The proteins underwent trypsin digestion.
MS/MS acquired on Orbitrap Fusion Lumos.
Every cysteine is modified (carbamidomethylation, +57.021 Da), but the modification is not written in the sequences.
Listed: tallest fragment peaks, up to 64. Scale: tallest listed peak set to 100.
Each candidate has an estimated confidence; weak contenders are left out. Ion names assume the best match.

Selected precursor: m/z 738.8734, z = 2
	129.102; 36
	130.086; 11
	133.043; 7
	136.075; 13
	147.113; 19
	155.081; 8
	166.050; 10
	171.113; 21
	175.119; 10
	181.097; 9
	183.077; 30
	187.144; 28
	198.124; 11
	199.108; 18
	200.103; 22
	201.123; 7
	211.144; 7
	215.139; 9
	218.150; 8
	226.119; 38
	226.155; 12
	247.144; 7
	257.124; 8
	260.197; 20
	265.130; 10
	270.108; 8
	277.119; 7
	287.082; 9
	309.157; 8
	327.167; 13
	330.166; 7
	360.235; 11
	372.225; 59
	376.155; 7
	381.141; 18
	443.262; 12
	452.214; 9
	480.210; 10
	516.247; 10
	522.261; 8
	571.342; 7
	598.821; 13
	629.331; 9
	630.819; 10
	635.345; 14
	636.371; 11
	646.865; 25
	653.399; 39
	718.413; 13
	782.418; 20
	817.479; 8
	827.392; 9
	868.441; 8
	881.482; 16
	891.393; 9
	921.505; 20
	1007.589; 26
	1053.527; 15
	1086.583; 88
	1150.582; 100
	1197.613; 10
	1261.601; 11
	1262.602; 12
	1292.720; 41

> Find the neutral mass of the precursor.
M = (m/z − 1.00728) × 2 = 1475.732 Da.

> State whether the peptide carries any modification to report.
Affirmative: oxidation on M10.

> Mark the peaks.
y1-H2O = 129.102, y1-NH3 = 130.086, y1 = 147.113, a2 = 171.113, b2-H2O = 181.097, b2 = 199.108, y2 = 260.197, int PGD = 270.108, b3-H2O = 309.157, b3 = 327.167, int IM[Oxidation]D = 376.155, int PGDVF = 516.247, y4 = 522.261, y5-CH4SO = 571.342, int PGDVFI = 629.331, y11-H2O(2+) = 630.819, y5 = 635.345, y6-CH4SO = 718.413, y6 = 782.418, y7-CH4SO = 817.479, y7 = 881.482, y9 = 1053.527, y10-CH4SO = 1086.583, y10 = 1150.582

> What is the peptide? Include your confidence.
TPQPGDVFIM[Oxidation]DLK (prob. 99%)